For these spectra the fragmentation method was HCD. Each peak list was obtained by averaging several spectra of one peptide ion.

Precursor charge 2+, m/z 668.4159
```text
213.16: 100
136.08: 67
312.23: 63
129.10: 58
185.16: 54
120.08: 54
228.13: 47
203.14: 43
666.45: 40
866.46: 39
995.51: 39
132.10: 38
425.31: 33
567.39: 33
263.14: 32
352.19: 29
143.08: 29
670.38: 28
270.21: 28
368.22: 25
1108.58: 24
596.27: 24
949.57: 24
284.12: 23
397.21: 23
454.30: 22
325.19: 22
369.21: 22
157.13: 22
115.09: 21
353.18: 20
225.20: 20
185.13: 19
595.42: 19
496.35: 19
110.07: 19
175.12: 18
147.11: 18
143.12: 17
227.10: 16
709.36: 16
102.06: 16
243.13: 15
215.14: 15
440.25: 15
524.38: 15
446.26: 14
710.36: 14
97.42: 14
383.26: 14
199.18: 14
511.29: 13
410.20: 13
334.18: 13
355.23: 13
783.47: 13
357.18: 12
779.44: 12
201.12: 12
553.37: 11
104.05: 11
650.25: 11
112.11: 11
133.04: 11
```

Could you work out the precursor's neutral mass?
It is 1334.817 Da, since (m/z − 1.00728) × 2 gives that value.

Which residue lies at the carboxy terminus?
It is leucine or isoleucine (L/I).

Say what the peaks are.
132.10  y1 +L
203.14  y2 +A
670.38  y7
213.16  b2 +VL
312.23  b3 +V
425.31  b4 +L
524.38  b5 +V
595.42  b6 +A
666.45  b7 +A
949.57  b10 +PEG
185.13  y2-18
185.16  a2
284.12  int(PEG)
355.23  int(LVAA)
383.26  int(VLVA)
397.21  int(PEGI)
102.06  immonium E

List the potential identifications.
1. VLVLVAAPEGIAAL: 0.99